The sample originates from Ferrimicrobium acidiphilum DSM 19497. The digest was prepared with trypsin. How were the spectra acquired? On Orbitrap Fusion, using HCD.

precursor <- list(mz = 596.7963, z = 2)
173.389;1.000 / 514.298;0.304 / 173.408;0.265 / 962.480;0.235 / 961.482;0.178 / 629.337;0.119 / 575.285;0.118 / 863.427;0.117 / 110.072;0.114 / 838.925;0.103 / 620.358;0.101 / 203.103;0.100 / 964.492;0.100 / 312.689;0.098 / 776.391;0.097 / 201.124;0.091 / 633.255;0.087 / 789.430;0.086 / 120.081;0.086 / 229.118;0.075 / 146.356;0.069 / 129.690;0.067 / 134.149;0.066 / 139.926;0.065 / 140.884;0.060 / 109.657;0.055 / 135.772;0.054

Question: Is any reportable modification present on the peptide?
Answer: No, none.

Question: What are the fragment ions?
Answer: 514.298 (y(4)+) | 629.337 (y(5)+ +D) | 776.391 (y(6)+ +F) | 863.427 (y(7)+ +S) | 964.492 (y(8)+ +T) | 229.118 (b(2)+ +LD) | 201.124 (a(2)+) | 120.081 (Imm-F)

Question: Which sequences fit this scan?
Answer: LDTSFDPEIR, probability 0.99

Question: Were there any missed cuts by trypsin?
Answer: Missed sites: 0.

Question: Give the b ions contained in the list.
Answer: b2.

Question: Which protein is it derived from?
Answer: DSBA-like thioredoxin domain protein (FEAC_07910, A0A0D8FYF6), residues 131 to 140.

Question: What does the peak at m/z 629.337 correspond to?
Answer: At m/z 629.337: y(5)+, corresponding to the last 5 residues (DPEIR), charge 1+.